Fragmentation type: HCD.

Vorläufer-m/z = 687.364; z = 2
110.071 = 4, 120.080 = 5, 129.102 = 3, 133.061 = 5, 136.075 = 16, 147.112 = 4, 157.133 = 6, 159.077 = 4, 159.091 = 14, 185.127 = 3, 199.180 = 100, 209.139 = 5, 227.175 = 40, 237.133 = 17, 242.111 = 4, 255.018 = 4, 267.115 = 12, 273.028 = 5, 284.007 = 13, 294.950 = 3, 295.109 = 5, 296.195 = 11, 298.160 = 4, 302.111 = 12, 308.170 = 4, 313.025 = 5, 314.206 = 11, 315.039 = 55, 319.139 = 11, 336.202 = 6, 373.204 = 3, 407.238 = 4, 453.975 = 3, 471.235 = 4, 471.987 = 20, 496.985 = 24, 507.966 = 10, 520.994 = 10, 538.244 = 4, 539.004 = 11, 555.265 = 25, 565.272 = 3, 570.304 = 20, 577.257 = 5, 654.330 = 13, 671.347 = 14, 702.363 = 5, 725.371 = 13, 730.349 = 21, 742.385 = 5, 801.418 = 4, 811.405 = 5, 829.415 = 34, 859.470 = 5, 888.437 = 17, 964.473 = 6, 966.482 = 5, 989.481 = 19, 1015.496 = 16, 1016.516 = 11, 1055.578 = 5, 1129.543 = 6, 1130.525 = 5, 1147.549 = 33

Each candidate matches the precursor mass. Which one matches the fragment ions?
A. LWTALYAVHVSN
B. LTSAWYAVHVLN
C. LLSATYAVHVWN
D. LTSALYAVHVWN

Select C (LLSATYAVHVWN).

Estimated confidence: high
Marked peaks: 133.061: y1+, 319.139: y2+, 555.265: y4+, 654.330: y5+, 725.371: y6+, 888.437: y7+, 989.481: y8+, 1147.549: y10+, 227.175: b2+, 314.206: b3+, 1055.578: b10+, 302.111: y2-NH3+, 538.244: y4-NH3+, 1129.543: y10-H2O+, 1130.525: y10-NH3+, 565.272: y10-H2O++, 296.195: b3-H2O+, 199.180: a2+, 159.077: int(SA), 209.139: int(VH-CO), 237.133: int(VH), 308.170: int(AVH), 336.202: int(VHV), 373.204: int(LSAT), 407.238: int(AVHV), 471.235: int(YAVH), 110.071: immonium H, 136.075: immonium Y, 159.091: immonium W